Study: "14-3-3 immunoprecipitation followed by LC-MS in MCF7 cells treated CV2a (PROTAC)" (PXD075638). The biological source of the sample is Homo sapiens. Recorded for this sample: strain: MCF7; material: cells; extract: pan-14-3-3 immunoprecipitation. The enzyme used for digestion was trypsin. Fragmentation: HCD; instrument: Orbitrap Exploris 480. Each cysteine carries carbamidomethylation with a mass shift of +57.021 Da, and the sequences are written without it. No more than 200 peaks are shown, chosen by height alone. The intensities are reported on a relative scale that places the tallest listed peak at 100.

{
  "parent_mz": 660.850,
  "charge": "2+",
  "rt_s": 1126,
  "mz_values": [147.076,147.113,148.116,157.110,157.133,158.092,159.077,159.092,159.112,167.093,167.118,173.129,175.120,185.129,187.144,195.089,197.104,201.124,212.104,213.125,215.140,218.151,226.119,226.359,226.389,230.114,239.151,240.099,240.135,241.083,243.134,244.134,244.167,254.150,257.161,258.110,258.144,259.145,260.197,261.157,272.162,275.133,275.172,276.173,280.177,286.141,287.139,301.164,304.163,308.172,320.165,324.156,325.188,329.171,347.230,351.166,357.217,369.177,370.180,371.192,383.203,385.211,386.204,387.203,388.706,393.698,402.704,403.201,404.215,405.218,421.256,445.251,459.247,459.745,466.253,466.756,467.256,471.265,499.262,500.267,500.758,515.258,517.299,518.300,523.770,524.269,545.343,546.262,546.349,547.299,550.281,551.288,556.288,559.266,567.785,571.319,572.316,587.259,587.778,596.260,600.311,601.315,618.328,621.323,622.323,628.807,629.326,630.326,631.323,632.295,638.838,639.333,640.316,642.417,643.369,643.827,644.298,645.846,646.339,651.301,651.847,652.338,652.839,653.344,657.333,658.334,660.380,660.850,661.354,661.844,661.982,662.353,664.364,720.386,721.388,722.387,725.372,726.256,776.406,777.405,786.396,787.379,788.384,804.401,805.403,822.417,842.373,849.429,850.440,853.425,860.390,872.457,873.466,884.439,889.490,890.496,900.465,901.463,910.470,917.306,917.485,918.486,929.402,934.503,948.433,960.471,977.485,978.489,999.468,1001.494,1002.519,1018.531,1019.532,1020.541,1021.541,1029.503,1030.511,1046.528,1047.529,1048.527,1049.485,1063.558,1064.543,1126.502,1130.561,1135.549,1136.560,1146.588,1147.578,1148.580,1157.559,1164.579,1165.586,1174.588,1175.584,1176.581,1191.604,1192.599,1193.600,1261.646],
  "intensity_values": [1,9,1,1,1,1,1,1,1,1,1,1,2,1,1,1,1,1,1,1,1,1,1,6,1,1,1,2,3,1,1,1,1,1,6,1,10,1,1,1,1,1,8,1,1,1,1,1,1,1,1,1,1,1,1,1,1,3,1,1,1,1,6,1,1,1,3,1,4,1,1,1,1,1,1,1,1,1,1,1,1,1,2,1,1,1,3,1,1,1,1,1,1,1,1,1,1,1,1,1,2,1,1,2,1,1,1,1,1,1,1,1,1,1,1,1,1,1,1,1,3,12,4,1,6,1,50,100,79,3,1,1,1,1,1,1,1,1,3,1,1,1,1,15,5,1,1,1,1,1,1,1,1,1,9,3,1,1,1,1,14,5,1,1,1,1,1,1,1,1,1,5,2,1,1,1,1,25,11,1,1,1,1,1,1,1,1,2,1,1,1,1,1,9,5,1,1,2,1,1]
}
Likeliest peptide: RGSPTTGFIEQK
Estimated probability: 99%
Molecular formula: C57H93N17O19; Theoretical neutral mass: 1319.6834 Da; Intensity explained: 75%; Cleavages seen: 8 of 11; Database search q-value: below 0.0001; Source protein: Protein FAM83H (FAM83H, Q6ZRV2); Location: 890-901; Species: Homo sapiens
Peak annotations:
147.113  y1
148.116  y1 iso1
159.077  internal-TG
197.104  b2-NH3
215.140  internal-IE-CO
230.114  internal-EQ-CO
240.099  internal-EQ-H2O
243.134  internal-IE
257.161  y2-H2O
258.110  internal-EQ
258.144  y2-NH3
259.145  y2-NH3 iso1
275.172  y2
276.173  y2 iso1
286.141  internal-SPT
301.164  b3
320.165  b7-H2O 2+
329.171  b7 2+
371.192  internal-IEQ
386.204  y3-H2O
393.698  b8-H2O 2+
402.704  b8 2+
404.215  y3
405.218  y3 iso1
459.247  b9 2+
459.745  b9 2+ iso1
471.265  a5
499.262  b5
500.267  b5 iso1
515.258  b10-NH3 2+
517.299  y4
518.300  y4 iso1
523.770  b10 2+
524.269  b10 2+ iso1
572.316  a6
600.311  b6
601.315  b6 iso1
651.847  parent-H2O 2+
652.338  parent-NH3 2+
652.839  parent-NH3 2+ iso1
653.344  parent-NH3 2+ iso2
657.333  b7
658.334  b7 iso1
660.850  parent 2+
661.354  parent 2+ iso1
664.364  y5
721.388  y6
722.387  y6 iso1
776.406  a8
777.405  a8 iso1
786.396  b8-H2O
787.379  b8-NH3
788.384  b8-NH3 iso1
804.401  b8
805.403  b8 iso1
889.490  a9
890.496  a9 iso1
900.465  b9-NH3
901.463  b9-NH3 iso1
917.485  b9
918.486  b9 iso1
1002.519  y9-H2O
1018.531  a10
1019.532  a10 iso1
1020.541  a10 iso2
1021.541  a10 iso3
1029.503  b10-NH3
1030.511  b10-NH3 iso1
1046.528  b10
1047.529  b10 iso1
1048.527  b10 iso2
1146.588  y11-H2O
1157.559  b11-NH3
1174.588  b11
1175.584  b11 iso1
1176.581  b11 iso2